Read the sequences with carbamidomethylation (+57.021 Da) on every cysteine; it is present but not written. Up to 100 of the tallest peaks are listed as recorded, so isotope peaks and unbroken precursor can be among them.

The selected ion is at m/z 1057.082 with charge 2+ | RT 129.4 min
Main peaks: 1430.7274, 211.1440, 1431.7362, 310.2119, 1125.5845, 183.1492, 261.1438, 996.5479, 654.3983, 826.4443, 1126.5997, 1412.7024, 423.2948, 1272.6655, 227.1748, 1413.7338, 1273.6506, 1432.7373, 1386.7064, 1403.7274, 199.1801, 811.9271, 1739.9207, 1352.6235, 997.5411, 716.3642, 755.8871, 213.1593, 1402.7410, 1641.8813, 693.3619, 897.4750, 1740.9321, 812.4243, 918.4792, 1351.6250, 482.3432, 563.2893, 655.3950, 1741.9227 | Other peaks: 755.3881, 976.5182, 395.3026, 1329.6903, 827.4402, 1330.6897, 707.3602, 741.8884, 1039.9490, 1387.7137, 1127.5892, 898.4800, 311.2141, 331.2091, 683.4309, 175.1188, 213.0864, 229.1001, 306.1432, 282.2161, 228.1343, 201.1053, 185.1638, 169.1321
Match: RILVGDGDAVEFGTPLVIIE
Probability: 99%
Modifications: none
Chemical formula: C96H157N23O30
Intensity explained: 75%
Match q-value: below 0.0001
Taxon: Ruegeria pomeroyi
Precursor neutral mass: 2112.149 Da
Peak identities:
| m/z | ion |
|---|---|
| 183.1492 | int PL-CO |
| 185.1638 | int LV-CO |
| 199.1801 | int IL-CO |
| 211.1440 | int PL |
| 213.1593 | int LV |
| 227.1748 | int IL |
| 261.1438 | y2 |
| 306.1432 | int FGT |
| 310.2119 | int PLV |
| 311.2141 | int PLV isotope |
| 423.2948 | int PLVI |
| 482.3432 | b4 |
| 563.2893 | b11 2+ |
| 654.3983 | b6 |
| 683.4309 | y6 |
| 707.3602 | b14-NH3 2+ |
| 755.3881 | b15-H2O 2+ |
| 755.8871 | b15-NH3 2+ |
| 811.9271 | b16-H2O 2+ |
| 812.4243 | b16-H2O 2+ isotope |
| 826.4443 | b8 |
| 827.4402 | b8 isotope |
| 897.4750 | b9 |
| 898.4800 | b9 isotope |
| 918.4792 | b18-NH3 2+ |
| 996.5479 | b10 |
| 1125.5845 | b11 |
| 1272.6655 | b12 |
| 1329.6903 | b13 |
| 1330.6897 | b13 isotope |
| 1402.7410 | y13 |
| 1412.7024 | b14-H2O |
| 1430.7274 | b14 |
| 1431.7362 | b14 isotope |
| 1432.7373 | b14 2nd isotope |
| 1739.9207 | b17 |
| 1740.9321 | b17 isotope |
| 1741.9227 | b17 2nd isotope |

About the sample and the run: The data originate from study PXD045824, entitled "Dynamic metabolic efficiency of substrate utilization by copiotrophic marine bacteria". Species listed for the study: Alteromonas macleodii and Ruegeria pomeroyi DSS-3. Recorded for this sample: strain: DSS-3; material: cells; medium: acetate. Digest: trypsin. Data acquired on Orbitrap Fusion.